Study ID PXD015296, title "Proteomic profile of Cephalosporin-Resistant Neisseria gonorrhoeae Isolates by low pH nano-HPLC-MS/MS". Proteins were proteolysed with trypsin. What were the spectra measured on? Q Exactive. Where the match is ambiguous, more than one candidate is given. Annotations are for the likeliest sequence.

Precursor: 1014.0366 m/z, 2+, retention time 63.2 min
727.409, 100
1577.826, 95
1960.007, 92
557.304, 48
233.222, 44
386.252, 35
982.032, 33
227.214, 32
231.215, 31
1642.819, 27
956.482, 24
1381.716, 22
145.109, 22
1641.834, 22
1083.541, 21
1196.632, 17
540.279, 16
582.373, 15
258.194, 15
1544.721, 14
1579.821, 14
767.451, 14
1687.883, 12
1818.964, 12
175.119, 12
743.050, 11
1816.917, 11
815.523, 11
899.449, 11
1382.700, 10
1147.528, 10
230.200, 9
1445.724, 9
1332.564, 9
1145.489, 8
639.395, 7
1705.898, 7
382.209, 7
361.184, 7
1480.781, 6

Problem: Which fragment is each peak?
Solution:
intact tag: 145.109
y1+: 175.119
a1+: 230.200
b1+: 258.194
y3+: 361.184
QPVG internal: 382.209
b2+: 386.252
y5-NH3+: 540.279
y5+: 557.304
b4+: 582.373
b5+: 639.395
y7+: 727.409
b6+: 767.451
y9+: 899.449
y11-CH4SO+: 1083.541
y12-CH4SO+: 1196.632
y14-CH4SO+: 1381.716
y15-CH4SO+: 1480.781
y16-CH4SO+: 1577.826
y16+: 1641.834
b16-H2O+: 1705.898

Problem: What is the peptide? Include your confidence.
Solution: (+144.10)-IQPVGQLTM(+15.99)GDGIPVGER, almost certain, 99%

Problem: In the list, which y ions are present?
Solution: y1, y3, y5, y7, y9 and y16.

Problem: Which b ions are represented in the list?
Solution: b1, b2, b4, b5 and b6.

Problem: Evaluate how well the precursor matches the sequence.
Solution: The theoretical m/z is 1014.0392, which gives an error of -2.6 ppm.